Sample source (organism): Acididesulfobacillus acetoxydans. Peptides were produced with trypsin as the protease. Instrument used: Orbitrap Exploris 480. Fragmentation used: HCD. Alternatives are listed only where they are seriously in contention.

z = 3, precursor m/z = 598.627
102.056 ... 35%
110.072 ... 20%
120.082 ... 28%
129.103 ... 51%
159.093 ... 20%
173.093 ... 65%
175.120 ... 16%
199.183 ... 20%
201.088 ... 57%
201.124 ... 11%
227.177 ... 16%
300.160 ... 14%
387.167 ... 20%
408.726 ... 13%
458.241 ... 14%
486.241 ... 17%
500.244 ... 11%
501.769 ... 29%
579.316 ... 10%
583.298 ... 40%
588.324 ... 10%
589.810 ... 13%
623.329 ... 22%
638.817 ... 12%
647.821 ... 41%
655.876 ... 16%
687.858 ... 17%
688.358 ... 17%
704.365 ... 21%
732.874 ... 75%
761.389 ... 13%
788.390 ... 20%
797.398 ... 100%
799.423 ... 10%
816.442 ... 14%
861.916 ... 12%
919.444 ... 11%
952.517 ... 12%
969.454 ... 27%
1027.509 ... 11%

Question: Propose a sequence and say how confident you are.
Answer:
#1 AEEGLEYWGGNLSGRR (99%)

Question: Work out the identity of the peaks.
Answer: imm(E) (102.056), imm(W) (159.093), a2 (173.093), y1 (175.120), b2 (201.088), internal-LS (201.124), y8^2 (408.726), b5 (500.244), y9^2 (501.769), y10^2 (583.298), y11-18^2 (638.817), y11^2 (647.821), y12^2 (704.365), y13^2 (732.874), y14-18^2 (788.390), y14^2 (797.398), y8-17 (799.423), y8 (816.442), y15^2 (861.916)